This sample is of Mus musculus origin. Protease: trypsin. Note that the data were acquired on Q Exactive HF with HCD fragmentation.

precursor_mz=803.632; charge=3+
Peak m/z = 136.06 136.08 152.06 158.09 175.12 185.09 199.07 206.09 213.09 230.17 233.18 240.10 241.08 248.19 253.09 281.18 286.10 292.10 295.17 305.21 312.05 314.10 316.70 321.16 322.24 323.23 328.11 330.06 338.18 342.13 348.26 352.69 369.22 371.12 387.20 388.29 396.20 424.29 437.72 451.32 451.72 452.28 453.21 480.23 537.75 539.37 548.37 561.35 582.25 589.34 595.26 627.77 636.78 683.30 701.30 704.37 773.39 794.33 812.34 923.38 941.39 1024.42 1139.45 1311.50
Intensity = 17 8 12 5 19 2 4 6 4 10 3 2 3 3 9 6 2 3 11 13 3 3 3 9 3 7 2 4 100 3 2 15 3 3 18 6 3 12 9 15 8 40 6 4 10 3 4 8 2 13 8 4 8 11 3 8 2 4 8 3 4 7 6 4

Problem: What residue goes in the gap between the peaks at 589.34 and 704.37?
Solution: Taking the difference yields 115.03, in agreement with aspartate (D), residue mass 115.03.

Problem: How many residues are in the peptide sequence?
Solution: 16 residues long.

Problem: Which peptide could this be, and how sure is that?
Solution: [TMTpro]-FHDS[Phospho]EGDDT[Phospho]EETEDYR, very strong, 99%

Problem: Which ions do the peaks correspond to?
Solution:
175.12	y1+
338.18	y2+
453.21	y3+
582.25	y4+
683.30	y5+
812.34	y6+
941.39	y7+
452.28	b1+
589.34	b2+
295.17	b2++
704.37	b3+
352.69	b3++
158.09	y1-NH3+
321.16	y2-NH3+
794.33	y6-H2O+
923.38	y7-H2O+
1024.42	y8-H3PO4+
1139.45	y9-H3PO4+
1311.50	y11-H3PO4+
773.39	b4-H3PO4+
387.20	b4-H3PO4++
451.72	b5-H3PO4++
480.23	b6-H3PO4++
537.75	b7-H3PO4++
595.26	b8-H3PO4++
424.29	a1+
561.35	a2+
253.09	int(HD)
136.08	immonium Y
305.21	intact tag